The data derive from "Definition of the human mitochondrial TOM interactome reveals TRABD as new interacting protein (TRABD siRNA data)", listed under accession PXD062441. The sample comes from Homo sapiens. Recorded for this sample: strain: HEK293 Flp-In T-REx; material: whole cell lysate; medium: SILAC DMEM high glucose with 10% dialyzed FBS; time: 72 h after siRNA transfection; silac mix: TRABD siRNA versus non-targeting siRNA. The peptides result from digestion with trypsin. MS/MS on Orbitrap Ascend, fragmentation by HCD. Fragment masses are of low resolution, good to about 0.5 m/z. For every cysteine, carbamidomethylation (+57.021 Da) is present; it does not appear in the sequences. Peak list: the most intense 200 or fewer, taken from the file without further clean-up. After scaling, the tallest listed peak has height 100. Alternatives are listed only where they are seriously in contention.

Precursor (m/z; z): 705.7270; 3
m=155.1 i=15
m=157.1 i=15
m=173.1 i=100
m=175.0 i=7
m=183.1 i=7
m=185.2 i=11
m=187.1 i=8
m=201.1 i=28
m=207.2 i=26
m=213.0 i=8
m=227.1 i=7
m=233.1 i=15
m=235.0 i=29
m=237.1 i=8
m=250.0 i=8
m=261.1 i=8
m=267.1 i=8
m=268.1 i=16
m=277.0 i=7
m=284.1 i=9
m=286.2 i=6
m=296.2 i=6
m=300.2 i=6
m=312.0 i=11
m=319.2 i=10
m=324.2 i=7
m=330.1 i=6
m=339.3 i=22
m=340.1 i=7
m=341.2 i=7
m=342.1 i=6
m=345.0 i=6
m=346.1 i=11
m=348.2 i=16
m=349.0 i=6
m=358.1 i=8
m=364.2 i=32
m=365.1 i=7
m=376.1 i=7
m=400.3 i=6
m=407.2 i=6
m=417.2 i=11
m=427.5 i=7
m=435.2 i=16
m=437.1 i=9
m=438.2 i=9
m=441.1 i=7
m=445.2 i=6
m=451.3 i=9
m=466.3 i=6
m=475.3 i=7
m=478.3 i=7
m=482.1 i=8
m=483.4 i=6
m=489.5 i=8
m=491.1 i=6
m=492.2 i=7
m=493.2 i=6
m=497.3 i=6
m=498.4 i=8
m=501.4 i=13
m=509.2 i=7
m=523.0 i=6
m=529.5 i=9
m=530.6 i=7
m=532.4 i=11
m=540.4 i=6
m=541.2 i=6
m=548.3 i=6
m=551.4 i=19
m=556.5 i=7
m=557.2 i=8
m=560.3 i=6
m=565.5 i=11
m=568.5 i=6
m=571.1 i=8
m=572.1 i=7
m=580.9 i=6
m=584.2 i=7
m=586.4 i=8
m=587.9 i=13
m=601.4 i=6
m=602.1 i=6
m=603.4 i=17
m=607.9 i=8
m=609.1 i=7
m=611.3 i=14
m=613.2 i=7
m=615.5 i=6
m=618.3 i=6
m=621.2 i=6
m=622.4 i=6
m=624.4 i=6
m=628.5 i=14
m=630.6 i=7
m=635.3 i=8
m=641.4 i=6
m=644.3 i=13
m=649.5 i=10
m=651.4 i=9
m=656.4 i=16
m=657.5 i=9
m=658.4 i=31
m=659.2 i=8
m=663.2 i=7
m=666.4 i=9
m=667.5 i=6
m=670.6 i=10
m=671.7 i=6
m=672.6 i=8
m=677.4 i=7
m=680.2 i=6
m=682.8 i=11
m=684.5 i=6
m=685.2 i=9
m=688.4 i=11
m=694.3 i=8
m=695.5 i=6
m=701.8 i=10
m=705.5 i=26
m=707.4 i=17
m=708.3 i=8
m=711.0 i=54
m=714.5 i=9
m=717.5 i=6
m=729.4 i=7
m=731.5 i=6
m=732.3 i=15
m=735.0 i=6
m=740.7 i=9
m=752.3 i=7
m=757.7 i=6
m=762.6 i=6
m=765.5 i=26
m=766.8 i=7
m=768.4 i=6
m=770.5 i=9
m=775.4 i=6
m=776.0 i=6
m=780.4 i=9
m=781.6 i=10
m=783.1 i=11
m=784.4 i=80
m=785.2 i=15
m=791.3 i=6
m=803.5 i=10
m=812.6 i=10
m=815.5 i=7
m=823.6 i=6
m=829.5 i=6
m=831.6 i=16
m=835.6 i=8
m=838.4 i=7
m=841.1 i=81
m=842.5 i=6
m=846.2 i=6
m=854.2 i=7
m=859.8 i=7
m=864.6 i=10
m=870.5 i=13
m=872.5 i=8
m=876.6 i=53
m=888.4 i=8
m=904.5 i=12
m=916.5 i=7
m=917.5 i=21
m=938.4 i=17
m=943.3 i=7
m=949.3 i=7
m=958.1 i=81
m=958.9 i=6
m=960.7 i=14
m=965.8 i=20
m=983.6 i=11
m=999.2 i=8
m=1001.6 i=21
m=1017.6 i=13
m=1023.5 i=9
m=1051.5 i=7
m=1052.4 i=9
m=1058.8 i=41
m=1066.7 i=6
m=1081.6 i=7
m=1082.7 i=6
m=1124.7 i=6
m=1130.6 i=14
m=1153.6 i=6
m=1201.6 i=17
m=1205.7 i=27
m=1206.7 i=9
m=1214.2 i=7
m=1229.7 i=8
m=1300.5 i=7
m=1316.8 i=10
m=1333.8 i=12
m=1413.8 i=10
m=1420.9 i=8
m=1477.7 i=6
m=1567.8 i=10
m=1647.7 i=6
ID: SLYALFSQFGHVVDIVALK(+8.01), probability 0.99
PTMs: a heavy SILAC label on K19; Calculated mass: 2114.1656 Da; Intensity explained: 38%; Bond coverage: 17 of 18; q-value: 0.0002; Observed mass: 2114.159 Da
Peak labels: y1 = 155.1 | a2 = 173.1 | b2 = 201.1 | y2 = 268.1 | y3 = 339.3 | b3 = 364.2 | b3 isotope = 365.1 | b4-H2O = 417.2 | b4 = 435.2 | y4 = 438.2 | y9^2+ = 501.4 | b9^2+ = 529.5 | b5 = 548.3 | y5 = 551.4 | y11^2+ = 603.4 | y12-H2O^2+ = 658.4 | y6 = 666.4 | b6-H2O = 677.4 | y13^2+ = 711.0 | y7 = 765.5 | b14^2+ = 783.1 | y14^2+ = 784.4 | y15^2+ = 841.1 | y8 = 864.6 | y16^2+ = 876.6 | y17^2+ = 958.1 | y9 = 1001.6 | y10 = 1058.8 | y11 = 1205.7 | y11 isotope = 1206.7 | y12-NH3 = 1316.8 | y12 = 1333.8 | y13 = 1420.9 | y14 = 1567.8